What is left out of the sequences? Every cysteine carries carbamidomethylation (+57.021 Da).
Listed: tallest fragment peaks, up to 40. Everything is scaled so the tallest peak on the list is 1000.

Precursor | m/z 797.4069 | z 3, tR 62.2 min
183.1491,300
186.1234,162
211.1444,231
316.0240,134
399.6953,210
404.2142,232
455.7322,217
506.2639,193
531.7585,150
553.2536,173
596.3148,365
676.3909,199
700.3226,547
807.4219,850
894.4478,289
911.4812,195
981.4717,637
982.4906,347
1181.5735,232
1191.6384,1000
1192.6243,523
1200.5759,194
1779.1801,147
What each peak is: y6 807.4219, y6^2 404.2142, y7 +S 894.4478, y8 +S 981.4717, y10 +PL 1191.6384, y10^2 596.3148, b5 553.2536, b6 +F 700.3226, b8^2 +PL 455.7322, b9^2 +T 506.2639, b11-H2O 1181.5735, int. PL-CO 183.1491, int. PL 211.1444
Putative peptide: ACLHAFPLTSTPLSSPVYCLR
Confidence in the match: fairly high
Chemical formula: C107H168N28O30S2
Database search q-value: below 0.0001
Source protein: F-box/WD repeat-containing protein 4 (FBXW4, P57775)
Measured neutral mass: 2389.199 Da
Residues whose order the peaks leave open: A1-A5, P7-L8, S10-T11, P12-L13, P16-R21

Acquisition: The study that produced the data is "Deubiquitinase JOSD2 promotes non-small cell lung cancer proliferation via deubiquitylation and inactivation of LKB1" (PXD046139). The biological source of the sample is Homo sapiens. Sample details: material: cell lysate affinity pull-down. Digestion protease: trypsin. Setup: Q Exactive Plus, HCD.